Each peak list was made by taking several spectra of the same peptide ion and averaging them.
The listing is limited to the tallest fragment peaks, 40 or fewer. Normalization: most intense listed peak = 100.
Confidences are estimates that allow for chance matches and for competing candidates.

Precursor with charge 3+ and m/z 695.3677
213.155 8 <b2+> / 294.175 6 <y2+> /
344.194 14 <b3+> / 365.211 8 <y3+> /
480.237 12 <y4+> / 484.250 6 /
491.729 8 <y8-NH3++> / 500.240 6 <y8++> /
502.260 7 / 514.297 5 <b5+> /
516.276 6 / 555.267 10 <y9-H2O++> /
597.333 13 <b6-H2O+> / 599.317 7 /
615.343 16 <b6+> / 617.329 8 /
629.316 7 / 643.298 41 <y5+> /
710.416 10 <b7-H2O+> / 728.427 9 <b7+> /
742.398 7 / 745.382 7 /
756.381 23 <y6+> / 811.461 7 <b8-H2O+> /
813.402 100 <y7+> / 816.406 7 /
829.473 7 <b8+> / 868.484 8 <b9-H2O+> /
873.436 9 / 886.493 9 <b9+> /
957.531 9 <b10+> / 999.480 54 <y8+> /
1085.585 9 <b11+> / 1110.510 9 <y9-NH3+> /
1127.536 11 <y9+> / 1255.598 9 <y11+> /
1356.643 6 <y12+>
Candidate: IVMIGTLTGAQWGIYDAFK
Confidence in the match: 99%
Alternative assignments: none found
Chemical formula: C98H150N22O26S | Calculated monoisotopic mass: 2083.0812 Da | Share of listed intensity explained: 86% | Backbone bonds with an ion: 15 of 18

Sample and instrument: The specimen is from Zea mays. Fragmentation method: CID.